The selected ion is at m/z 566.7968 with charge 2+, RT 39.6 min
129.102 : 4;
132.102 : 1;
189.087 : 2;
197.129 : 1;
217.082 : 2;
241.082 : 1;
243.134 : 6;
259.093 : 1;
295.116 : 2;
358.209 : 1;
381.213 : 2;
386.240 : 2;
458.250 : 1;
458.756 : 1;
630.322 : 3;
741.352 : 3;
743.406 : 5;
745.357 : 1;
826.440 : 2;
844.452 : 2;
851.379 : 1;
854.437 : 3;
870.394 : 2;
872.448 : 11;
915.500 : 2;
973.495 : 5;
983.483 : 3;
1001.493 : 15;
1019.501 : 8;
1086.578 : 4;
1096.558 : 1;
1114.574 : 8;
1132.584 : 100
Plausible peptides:
* SERKEIEEL (toss-up)
* ESREKLEEL (toss-up)
Precursor neutral mass: 1131.579 Da
Peaks accounted for for the first candidate: y(1)+ at 132.10 | a(2)+ at 189.09 | b(2)+ at 217.08 | y(2)-H2O+ at 243.13 | y(7)++ at 458.76 | b(5)+ at 630.32 | b(6)+ at 743.41 | a(7)+ at 844.45 | b(7)-H2O+ at 854.44 | b(7)+ at 872.45 | a(8)+ at 973.50 | b(8)-H2O+ at 983.48 | b(8)+ at 1001.49 | prec+ at 1132.58

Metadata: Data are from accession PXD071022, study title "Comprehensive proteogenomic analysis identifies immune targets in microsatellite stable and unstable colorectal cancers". Sample organism: Homo sapiens. Conditions of this sample: material: primary tumor tissue (colon); clinical group: colorectal adenocarcinoma; extract: HLA class I peptides (W6/32 immunoprecipitation). No protease was used to prepare these peptides. The peptides were measured on Orbitrap Ascend.